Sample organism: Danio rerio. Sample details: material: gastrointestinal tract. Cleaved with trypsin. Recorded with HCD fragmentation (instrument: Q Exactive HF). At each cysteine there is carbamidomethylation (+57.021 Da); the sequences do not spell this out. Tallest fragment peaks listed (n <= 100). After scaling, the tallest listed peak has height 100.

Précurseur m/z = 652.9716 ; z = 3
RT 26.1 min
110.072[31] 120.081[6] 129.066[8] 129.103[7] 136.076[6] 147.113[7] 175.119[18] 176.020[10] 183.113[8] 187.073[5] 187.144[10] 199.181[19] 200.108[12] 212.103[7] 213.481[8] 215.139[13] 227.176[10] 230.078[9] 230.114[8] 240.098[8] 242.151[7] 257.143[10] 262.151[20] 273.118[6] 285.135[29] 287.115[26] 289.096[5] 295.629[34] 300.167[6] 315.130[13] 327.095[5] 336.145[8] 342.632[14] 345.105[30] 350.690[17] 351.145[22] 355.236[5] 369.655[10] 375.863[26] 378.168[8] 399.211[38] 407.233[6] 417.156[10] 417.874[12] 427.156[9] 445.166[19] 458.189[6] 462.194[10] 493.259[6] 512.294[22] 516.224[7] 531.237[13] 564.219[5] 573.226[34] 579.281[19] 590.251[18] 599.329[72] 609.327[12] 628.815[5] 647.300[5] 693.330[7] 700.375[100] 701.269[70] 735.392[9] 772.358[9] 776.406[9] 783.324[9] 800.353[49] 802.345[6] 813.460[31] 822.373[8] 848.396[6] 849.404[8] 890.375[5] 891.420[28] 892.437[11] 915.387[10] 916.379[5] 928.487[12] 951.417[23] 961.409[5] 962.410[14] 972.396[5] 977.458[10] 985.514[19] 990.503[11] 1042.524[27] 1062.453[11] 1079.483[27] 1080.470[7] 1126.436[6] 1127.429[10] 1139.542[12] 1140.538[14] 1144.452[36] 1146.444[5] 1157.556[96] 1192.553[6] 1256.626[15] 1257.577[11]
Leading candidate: HFCQQVN[+0.9840]GGDLTSIHSR
Confidence in the match: 99%
Modified residues: deamidation on N7 | Formula: C81H125N27O28S | Calculated mass: 1955.8908 Da | Precursor error: +1.1 ppm | Cleavages seen: 15 of 16 | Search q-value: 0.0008 | Measured neutral mass: 1955.893 Da
Assigned peaks: imm H (110.072); imm F (120.081); y1 (175.119); int LT-28 (187.144); y3^2+ (200.108); int LT (215.139); int N[+0.9840]GG (230.078); a2 (257.143); y2 (262.151); b2 (285.135); b4^2+ (287.115); int CQ (289.096); y5^2+ (300.167); b5-17^2+ (342.632); int N[+0.9840]GGD (345.105); y6^2+ (350.690); b5^2+ (351.145); y3 (399.211); y7^2+ (407.233); int CQQ (417.156); b3-18 (427.156); b3 (445.166); b7^2+ (458.189); y9^2+ (493.259); y4 (512.294); int CQQV (516.224); b10-17^2+ (564.219); b4 (573.226); y11^2+ (579.281); y5 (599.329); y12^2+ (628.815); parent-17^3+ (647.300); y6 (700.375); a6 (772.358); b6-17 (783.324); b6 (800.353); y7 (813.460); b7 (915.387); y8 (928.487); b8 (972.396); y9 (985.514); y10 (1042.524); b10-18 (1126.436); b10-17 (1127.429); y11-18 (1139.542); y11-17 (1140.538); b10 (1144.452); y11 (1157.556); y12 (1256.626)